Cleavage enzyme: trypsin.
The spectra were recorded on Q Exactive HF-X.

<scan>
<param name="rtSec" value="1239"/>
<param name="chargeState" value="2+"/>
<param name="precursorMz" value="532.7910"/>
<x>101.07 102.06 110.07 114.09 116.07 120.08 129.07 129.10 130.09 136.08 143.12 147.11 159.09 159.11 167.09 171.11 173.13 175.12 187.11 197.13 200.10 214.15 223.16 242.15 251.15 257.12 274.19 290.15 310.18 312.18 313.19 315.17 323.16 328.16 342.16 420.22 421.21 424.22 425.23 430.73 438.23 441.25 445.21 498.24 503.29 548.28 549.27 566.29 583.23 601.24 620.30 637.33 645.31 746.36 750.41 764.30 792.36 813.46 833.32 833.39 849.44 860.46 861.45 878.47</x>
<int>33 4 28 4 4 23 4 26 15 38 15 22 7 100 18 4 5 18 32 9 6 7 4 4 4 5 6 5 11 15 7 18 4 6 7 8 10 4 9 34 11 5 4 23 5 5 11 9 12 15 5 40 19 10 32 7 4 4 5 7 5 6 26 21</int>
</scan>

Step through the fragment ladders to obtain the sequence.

The precursor ion at m/z 532.7910 carries charge 2+, so its neutral mass is 1063.567 Da.

The y series goes from the C-terminus, and its starting value is water plus a proton (19.018):
y1 147.11: +128.09 = K
y2 310.18: +163.07 = Y
y3 438.23: +128.05 = Q
y4 566.29: +128.06 = Q
y5 637.33: +71.04 = A
y6 750.41: +113.08 = L/I
y7 878.47: +128.06 = Q
From the final y ion to the full peptide (MH+): 186.10 = a gap that fits S + V (order open)

From the N-terminus, the b series, with one proton (1.007) as its origin:
b2 187.11: +186.10 = a gap that fits S + V (order open)
b3 315.17: +128.06 = Q

Reading, N- to C-terminus: {186.10}QLAQQYK (unresolved stretches are given as masses). Read L as L or I.

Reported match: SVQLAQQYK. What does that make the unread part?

186.10 = SV (calculated 186.100)
Peptide mass: 1063.566 Da (calculated).

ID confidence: 0.99
Ions assigned:
  101.07 Imm-Q
  129.10 y1-H2O
  130.09 y1-NH3
  136.08 Imm-Y
  147.11 y1
  159.11 a2
  187.11 b2
  200.10 int(AQ)
  214.15 int(QL-CO)
  242.15 int(QL)
  257.12 int(QQ)
  310.18 y2
  313.19 int(QLA)
  315.17 b3
  328.16 int(AQQ)
  420.22 y3-H2O
  421.21 y3-NH3
  438.23 y3
  441.25 int(QLAQ)
  548.28 y4-H2O
  549.27 y4-NH3
  566.29 y4
  620.30 y5-NH3
  637.33 y5
  750.41 y6
  861.45 y7-NH3
  878.47 y7